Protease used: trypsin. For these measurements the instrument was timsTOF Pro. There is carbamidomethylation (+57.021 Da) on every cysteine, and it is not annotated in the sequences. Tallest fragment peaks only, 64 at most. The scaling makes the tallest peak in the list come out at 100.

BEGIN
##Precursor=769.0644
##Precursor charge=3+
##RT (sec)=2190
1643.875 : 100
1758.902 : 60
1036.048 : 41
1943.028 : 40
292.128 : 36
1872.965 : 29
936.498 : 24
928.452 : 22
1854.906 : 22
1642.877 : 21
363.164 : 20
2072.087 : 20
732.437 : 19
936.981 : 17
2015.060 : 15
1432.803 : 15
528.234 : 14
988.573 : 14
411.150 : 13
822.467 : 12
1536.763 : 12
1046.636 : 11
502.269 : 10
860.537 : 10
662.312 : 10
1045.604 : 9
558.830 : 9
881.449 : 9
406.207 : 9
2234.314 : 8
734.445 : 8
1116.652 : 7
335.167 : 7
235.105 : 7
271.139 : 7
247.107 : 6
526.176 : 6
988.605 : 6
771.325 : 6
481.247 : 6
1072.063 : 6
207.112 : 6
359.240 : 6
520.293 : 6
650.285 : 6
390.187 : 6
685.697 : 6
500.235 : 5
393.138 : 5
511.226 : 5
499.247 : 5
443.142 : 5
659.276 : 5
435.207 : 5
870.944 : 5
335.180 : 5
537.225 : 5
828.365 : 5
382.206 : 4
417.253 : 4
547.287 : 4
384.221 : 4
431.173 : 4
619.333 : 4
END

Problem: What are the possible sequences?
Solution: YAGAALDPDDTVAGGAKPYILAR
Probability correct: 99%

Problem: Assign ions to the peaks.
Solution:
- 207.112: a(2)
- 235.105: b(2)
- 271.139: int. AGAA
- 292.128: b(3)
- 359.240: y(3)
- 363.164: b(4)
- 443.142: int. DPDD
- 528.234: int. PDDTV
- 547.287: b(6)
- 558.830: y(11)^2+
- 662.312: b(7)
- 732.437: y(6)
- 860.537: y(7)
- 870.944: y(17)-18^2+
- 936.498: y(18)^2+
- 988.605: y(9)
- 1036.048: y(21)^2+
- 1045.604: y(10)
- 1116.652: y(11)
- 1643.875: y(16)
- 1758.902: y(17)
- 1943.028: y(19)

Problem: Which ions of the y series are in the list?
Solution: y3, y6, y7, y9, y10, y11, y16, y17, y18, y19 and y21.

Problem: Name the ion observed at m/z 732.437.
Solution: It is y(6) at m/z 732.437: the last 6 residues (PYILAR), charge 1+.

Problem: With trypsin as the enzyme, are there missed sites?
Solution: No site was missed.